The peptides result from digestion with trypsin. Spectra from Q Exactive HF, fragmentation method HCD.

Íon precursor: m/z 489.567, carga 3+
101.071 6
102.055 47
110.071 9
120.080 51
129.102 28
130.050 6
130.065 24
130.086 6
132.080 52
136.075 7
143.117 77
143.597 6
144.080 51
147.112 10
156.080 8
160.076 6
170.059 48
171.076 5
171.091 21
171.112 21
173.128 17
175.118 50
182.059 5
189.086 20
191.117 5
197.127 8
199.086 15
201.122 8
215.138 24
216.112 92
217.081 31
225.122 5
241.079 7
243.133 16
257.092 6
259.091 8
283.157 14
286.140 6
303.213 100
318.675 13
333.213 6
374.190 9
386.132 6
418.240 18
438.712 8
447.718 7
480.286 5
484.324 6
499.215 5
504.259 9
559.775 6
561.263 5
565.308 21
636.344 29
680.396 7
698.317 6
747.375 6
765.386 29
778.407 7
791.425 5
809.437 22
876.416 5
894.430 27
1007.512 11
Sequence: WSE[+57.0215]LEEAFDKR - weak, 40%; [+57.0215]-WSELEEAFDKR - very weak, 30%
Observed mass: 1465.679 Da
Fragment matches for the leading candidate: 102.055 [imm E], 120.080 [imm F], 143.597 [y2-17^2], 175.118 [y1], 283.157 [y4^2], 303.213 [y2], 318.675 [y5^2], 374.190 [y6-18^2], 418.240 [y3], 438.712 [y7-18^2], 447.718 [y7^2], 504.259 [y8^2], 565.308 [y4], 636.344 [y5], 747.375 [y6-18], 765.386 [y6], 876.416 [y7-18], 894.430 [y7], 1007.512 [y8]